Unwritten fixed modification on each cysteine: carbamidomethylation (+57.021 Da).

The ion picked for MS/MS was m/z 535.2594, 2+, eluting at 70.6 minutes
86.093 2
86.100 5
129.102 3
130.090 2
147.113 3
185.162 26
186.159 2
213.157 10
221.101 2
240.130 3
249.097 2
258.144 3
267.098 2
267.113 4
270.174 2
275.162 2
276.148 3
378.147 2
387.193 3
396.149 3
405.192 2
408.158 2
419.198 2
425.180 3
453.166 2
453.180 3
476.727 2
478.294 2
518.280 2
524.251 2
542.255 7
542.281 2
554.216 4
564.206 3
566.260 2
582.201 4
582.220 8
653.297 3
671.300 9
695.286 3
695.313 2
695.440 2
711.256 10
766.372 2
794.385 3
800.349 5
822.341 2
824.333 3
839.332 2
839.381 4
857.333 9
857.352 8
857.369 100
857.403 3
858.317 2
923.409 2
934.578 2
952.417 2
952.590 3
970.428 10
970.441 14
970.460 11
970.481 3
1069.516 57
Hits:
1) VLGEEHEEK (prob. 99%)
Calculated mass: 1068.5088 Da | Error: -4.2 ppm | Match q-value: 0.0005 | Protein match: Bifunctional DNA-directed RNA polymerase subunit beta-beta' (rpoBC, O25806) | Location: 1052-1060 | Order taken from the database: none
Assignments:
y_1-H2O	129.102
y_1	147.113
a_2	185.162
b_2	213.157
y_2-H2O	258.144
y_3-H2O	387.193
int EEH	396.149
y_3	405.192
y_8-H2O²⁺	476.727
y_4-H2O	524.251
y_4	542.255
y_5-H2O	653.297
y_5	671.300
y_6	800.349
y_7	857.369
b_8	923.409
y_8	970.441
precursor	1069.516

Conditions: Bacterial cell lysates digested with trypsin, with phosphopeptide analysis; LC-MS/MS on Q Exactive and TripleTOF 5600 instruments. Sample conditions: organism: Helicobacter pylori. The proteins had been digested by trypsin.